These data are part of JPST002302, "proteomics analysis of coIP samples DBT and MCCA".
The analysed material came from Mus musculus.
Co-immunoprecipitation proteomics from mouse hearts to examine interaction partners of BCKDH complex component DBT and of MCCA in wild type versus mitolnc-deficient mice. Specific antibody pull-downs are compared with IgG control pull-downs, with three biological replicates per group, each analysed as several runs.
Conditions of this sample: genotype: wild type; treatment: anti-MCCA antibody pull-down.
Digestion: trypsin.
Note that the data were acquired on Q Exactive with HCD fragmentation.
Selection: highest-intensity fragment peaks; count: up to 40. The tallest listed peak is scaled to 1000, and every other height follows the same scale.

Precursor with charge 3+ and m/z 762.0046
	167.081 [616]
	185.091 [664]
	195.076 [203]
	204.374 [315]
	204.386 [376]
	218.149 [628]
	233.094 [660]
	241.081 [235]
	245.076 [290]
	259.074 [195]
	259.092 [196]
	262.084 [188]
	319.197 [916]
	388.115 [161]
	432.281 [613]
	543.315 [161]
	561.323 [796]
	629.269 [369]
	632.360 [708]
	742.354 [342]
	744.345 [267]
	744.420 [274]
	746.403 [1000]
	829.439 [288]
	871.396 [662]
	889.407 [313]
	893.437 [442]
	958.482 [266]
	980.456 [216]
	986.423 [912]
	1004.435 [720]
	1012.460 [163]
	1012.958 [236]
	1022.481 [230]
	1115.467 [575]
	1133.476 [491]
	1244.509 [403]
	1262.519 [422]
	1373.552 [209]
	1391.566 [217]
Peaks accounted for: y2 (218.149), y3 (319.197), y4 (432.281), y5 (561.323), y6 (632.360), y7 (746.403), y8 (893.437), y9 (1022.481), y17++ (1012.460), b7 (889.407), b8 (1004.435), b9 (1133.476), b10 (1262.519), b11 (1391.566), y5-H2O (543.315), y8-CH4SO (829.439), y9-CH4SO (958.482), y17-CH4SO++ (980.456), b5-H2O (629.269), b6-H2O (742.354), b7-H2O (871.396), b8-H2O (986.423), b9-H2O (1115.467), b10-H2O (1244.509), b11-H2O (1373.552), a2 (233.094), int. EE-H2O (241.081), int. ED (245.076), int. EE (259.092), int. M[+15.9949]N (262.084), y17++ isotope (1012.958)
First choice: EMTERLEDEEEM[+15.9949]NAELTAK
Confidence in the match: near certain, 99%
Calculated mass: 2282.9883 Da; Backbone bonds with an ion: 12 of 18; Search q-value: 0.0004